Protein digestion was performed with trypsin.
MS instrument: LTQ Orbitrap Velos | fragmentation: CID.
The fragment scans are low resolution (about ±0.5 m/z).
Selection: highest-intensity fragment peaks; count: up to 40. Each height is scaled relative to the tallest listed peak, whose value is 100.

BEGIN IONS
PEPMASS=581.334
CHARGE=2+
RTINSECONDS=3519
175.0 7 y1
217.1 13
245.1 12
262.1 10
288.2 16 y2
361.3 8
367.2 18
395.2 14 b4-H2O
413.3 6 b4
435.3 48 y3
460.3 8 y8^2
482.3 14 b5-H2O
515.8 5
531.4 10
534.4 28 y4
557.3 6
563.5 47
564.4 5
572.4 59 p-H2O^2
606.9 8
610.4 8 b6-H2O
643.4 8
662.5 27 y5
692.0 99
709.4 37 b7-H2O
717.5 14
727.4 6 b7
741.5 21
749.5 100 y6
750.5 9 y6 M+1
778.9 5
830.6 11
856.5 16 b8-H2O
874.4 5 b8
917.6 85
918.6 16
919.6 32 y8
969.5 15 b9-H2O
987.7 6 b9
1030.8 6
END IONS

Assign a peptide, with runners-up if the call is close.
{"ELGLSQVFIR": 0.99}

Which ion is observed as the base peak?
m/z 749.5 is y6: the last 6 residues (SQVFIR), charge 1+.